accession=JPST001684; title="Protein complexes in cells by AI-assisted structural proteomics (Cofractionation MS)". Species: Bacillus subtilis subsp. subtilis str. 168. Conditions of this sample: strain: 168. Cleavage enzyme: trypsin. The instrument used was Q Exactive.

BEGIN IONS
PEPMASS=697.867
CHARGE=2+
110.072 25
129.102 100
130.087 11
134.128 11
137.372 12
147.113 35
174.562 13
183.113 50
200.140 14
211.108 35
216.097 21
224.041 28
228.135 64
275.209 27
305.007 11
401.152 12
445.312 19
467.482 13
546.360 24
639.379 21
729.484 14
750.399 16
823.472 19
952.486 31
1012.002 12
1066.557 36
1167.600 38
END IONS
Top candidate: LNTNENYTGLKK 99%
PTMs: none
Chemical formula: C60H99N17O21
Theoretical neutral mass: 1393.7201 Da
Bond coverage: 7 of 11
Source protein: Lipoyl synthase (lipA, O32129)
Residues whose order the peaks leave open: L1-N2, N4-E5, N6-Y7, G9-L10
What each peak is: y1-H2O = 129.102, y1-NH3 = 130.087, y1 = 147.113, a2 = 200.140, b2-NH3 = 211.108, int. NT = 216.097, b2 = 228.135, y2 = 275.209, y4 = 445.312, y5 = 546.360, y7 = 823.472, y9 = 1066.557, y10 = 1167.600